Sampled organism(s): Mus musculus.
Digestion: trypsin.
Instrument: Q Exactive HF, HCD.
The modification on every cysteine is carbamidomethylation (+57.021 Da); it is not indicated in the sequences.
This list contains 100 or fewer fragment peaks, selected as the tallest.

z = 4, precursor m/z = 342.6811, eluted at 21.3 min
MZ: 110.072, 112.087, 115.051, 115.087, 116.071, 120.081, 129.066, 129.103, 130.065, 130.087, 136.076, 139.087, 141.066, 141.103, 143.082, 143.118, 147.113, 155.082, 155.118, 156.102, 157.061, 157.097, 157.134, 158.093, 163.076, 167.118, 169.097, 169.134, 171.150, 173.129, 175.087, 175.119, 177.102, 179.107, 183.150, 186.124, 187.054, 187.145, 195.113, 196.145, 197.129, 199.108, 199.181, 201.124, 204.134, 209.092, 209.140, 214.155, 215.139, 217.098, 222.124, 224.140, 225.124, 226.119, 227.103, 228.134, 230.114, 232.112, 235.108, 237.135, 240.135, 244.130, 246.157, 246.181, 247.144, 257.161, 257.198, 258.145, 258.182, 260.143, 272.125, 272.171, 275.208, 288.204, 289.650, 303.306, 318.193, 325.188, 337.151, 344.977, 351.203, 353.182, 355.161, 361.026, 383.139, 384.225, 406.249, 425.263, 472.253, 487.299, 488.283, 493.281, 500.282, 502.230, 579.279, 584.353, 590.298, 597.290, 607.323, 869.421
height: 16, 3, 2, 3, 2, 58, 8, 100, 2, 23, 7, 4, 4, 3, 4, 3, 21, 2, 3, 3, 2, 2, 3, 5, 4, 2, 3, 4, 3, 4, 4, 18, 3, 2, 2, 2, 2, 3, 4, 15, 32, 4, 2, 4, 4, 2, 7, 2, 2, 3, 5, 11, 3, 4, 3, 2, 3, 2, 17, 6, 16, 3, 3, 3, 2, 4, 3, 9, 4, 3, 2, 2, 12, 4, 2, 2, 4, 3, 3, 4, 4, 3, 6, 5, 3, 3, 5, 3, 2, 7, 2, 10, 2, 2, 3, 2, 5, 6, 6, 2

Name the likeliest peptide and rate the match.
QLEKDFNSMKK
Match confidence: very strong, 99%

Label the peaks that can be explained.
{"imm. F": 120.081, "y1-H2O": 129.103, "y1-NH3": 130.087, "y1": 147.113, "y3-NH3++": 195.113, "a2": 214.155, "b2-H2O": 224.140, "b2-NH3": 225.124, "y4++": 247.144, "y2-H2O": 257.198, "y2-NH3": 258.182, "y2": 275.208, "b3-H2O": 353.182, "y3": 406.249, "y4": 493.281, "y5-NH3": 590.298, "b5-NH3": 597.290, "y5": 607.323, "y7": 869.421}

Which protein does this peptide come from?
Large ribosomal subunit protein uL3 (Rpl3, P27659), residues 145 to 155.

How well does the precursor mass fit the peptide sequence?
Against the calculated m/z of 342.6801, the error is +2.8 ppm.

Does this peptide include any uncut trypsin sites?
n = 2; after K4 and K10.